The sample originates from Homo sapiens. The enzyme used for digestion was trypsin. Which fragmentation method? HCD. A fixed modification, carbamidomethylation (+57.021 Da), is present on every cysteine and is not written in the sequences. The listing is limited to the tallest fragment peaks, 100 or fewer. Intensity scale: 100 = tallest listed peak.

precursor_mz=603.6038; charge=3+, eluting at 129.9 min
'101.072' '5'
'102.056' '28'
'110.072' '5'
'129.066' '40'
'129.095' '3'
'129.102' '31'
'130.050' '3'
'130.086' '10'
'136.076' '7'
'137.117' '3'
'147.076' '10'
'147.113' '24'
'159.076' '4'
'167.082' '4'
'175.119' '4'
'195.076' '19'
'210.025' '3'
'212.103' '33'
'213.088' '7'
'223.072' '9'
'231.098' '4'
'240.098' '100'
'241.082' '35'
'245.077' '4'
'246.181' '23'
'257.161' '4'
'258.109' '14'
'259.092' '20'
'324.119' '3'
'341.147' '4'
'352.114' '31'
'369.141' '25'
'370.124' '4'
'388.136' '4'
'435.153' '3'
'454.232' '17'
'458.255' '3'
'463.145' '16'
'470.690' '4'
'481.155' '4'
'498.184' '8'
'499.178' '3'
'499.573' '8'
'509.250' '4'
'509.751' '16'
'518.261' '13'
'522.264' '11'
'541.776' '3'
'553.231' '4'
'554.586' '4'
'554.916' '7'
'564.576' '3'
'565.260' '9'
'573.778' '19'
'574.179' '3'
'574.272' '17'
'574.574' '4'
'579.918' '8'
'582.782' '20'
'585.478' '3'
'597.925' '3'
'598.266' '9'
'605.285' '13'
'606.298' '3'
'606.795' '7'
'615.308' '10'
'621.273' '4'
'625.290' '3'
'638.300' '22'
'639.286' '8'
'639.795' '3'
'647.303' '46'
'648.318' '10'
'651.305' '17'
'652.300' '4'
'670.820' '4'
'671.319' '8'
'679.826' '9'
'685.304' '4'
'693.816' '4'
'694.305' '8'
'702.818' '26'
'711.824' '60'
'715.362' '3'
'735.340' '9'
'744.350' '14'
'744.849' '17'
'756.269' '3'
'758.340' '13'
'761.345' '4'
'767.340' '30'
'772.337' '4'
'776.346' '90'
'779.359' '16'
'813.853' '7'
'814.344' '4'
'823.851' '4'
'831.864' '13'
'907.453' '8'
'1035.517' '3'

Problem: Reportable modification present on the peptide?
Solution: Yes, report oxidation on M11.

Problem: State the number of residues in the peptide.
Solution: Number of residues: 14.

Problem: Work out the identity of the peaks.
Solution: y1 (147.113) | y2 (246.181) | y4 (522.264) | y5 (651.305) | y6 (779.359) | y7 (907.453) | y7++ (454.232) | y8 (1035.517) | y8++ (518.261) | y9++ (582.782) | y10++ (647.303) | y11++ (711.824) | y12++ (776.346) | b2 (258.109) | y1-H2O (129.102) | y1-NH3 (130.086) | y6-CH4SO (715.362) | y6-H2O (761.345) | y8-NH3++ (509.751) | y9-H2O++ (573.778) | y9-NH3++ (574.272) | y10-CH4SO++ (615.308) | y10-H2O++ (638.300) | y11-CH4SO++ (679.826) | y11-H2O++ (702.818) | y12-CH4SO++ (744.350) | y12-H2O++ (767.340) | y13-NH3++ (831.864) | b2-H2O (240.098) | b2-NH3 (241.082) | b3-H2O (369.141) | b3-NH3 (370.124) | b4-H2O (498.184) | b6-H2O (756.269) | a1 (102.056) | prec-NH3+++ (597.925) | int. EE-CO (231.098) | int. QK (257.161) | int. EE (259.092) | int. EEE (388.136) | imm(Q) (101.072) | y12-CH4SO++ M+1 (744.849)

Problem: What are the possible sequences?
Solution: {"EQEEEEQKQEM[Oxidation]EVK": "99%"}